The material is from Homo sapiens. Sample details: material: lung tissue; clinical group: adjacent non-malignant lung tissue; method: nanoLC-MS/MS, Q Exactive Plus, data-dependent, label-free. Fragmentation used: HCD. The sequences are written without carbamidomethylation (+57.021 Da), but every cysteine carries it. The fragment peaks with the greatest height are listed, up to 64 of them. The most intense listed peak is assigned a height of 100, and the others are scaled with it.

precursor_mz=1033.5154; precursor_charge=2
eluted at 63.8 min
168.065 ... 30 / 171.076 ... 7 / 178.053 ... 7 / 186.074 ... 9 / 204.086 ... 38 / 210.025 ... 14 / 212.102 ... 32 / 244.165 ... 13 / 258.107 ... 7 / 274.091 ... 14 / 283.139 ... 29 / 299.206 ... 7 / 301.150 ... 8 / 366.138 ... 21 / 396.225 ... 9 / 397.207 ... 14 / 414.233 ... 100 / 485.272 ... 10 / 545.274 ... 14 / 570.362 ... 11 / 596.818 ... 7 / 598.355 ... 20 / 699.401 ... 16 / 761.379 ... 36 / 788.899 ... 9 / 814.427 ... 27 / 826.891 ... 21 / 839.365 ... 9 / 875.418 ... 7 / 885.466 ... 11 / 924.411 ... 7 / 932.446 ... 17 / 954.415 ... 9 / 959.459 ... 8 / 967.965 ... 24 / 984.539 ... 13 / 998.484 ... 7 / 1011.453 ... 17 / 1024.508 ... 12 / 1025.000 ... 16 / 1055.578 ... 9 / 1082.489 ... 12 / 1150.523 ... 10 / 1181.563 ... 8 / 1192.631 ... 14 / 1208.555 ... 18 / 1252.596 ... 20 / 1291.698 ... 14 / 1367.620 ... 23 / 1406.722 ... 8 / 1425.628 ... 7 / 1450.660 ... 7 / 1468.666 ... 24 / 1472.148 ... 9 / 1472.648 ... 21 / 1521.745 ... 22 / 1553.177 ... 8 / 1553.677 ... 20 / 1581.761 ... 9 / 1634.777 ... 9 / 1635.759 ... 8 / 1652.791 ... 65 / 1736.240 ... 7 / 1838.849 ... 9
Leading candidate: KVADALTN[Deamidated]AVAHVDDMPNAL
Estimated probability: 0.99
Formula: C88H144N24O31S; Calculated monoisotopic mass: 2065.0150 Da; Mass error: +0.6 ppm; Matched intensity: 71%; Bond coverage: 18 of 19; Taxon: Homo sapiens; Observed mass: 2065.016 Da
Ion assignments: 212.102 internal PN; 258.107 internal ADA; 283.139 internal PNA; 299.206 b3; 396.225 b4-H2O; 397.207 b4-NH3; 414.233 b4; 485.272 b5; 545.274 y5; 570.362 a6; 596.818 b12(2+); 598.355 b6; 699.401 b7; 761.379 b15(2+); 814.427 b8; 826.891 b16(2+); 875.418 b17(2+); 885.466 b9; 932.446 b18(2+); 959.459 b19-NH3(2+); 967.965 b19(2+); 984.539 b10; 1011.453 y9; 1024.508 parent-H2O(2+); 1025.000 parent-NH3(2+); 1055.578 b11; 1082.489 y10; 1181.563 y11; 1192.631 b12; 1252.596 y12; 1291.698 b13; 1367.620 y13; 1406.722 b14; 1450.660 y14-H2O; 1468.666 y14; 1521.745 b15; 1581.761 y15; 1634.777 b16-H2O; 1635.759 b16-NH3; 1652.791 b16; 1838.849 y18